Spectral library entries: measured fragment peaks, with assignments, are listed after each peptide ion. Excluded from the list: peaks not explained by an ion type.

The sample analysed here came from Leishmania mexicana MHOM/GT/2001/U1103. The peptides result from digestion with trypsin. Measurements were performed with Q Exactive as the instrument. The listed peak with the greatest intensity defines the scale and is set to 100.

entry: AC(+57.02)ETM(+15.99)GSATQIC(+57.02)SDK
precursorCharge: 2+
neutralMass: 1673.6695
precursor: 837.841
mz: [129.102, 147.113, 204.081, 232.076, 262.140, 290.079, 349.172, 361.118, 391.128, 509.204, 622.288, 750.351, 851.400, 922.432, 1009.461, 1048.483, 1066.487, 1149.525, 1213.517]
rel_int: [37, 26, 8, 66, 14, 9, 20, 24, 10, 100, 51, 25, 38, 34, 12, 9, 78, 19, 14]
assignment: ["y1-H2O", "y1", "a2", "b2", "y2", "int(C(+57.02)E)", "y3", "b3", "int(C(+57.02)ET)", "y4", "y5", "y6", "y7", "y8", "y9", "y10-H2O", "y10", "y11-CH4SO", "y11"]
Match confidence: 99%

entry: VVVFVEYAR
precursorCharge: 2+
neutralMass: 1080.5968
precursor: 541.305
mz: [84.045, 120.081, 136.076, 158.092, 171.149, 175.119, 199.144, 219.149, 229.130, 246.156, 247.144, 298.211, 346.212, 376.189, 392.189, 409.219, 538.262, 637.331, 784.399, 883.467, 982.536]
rel_int: [4, 33, 10, 4, 100, 27, 70, 27, 1, 1, 18, 7, 4, 4, 7, 15, 19, 34, 54, 56, 2]
assignment: ["imm E-H2O", "imm F", "imm Y", "y1-NH3", "a2", "y1", "b2", "int(VF-CO)", "y2-NH3", "y2", "int(VF)", "b3", "int(VVF)", "int(FVE)", "y3-NH3", "y3", "y4", "y5", "y6", "y7", "y8"]
Match confidence: 99%

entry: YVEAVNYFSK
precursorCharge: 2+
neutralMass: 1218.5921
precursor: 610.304
mz: [120.081, 129.103, 136.076, 147.113, 201.087, 201.124, 214.118, 229.118, 234.145, 235.144, 250.119, 263.139, 278.115, 285.156, 300.156, 381.213, 425.182, 544.277, 658.318, 757.389, 828.421, 939.462, 957.465]
rel_int: [4, 5, 100, 3, 3, 2, 4, 1, 7, 67, 3, 11, 3, 3, 3, 10, 2, 6, 6, 4, 5, 1, 11]
assignment: ["imm F", "y1-H2O", "imm Y", "y1", "int(EA)", "int(VE-CO)", "int(VN)", "int(VE)", "y2", "a2", "int(NY-CO)", "b2", "int(NY)", "int(AVN)", "int(VEA)", "y3", "int(NYF)", "y4", "y5", "y6", "y7", "y8-H2O", "y8"]
Match confidence: 99%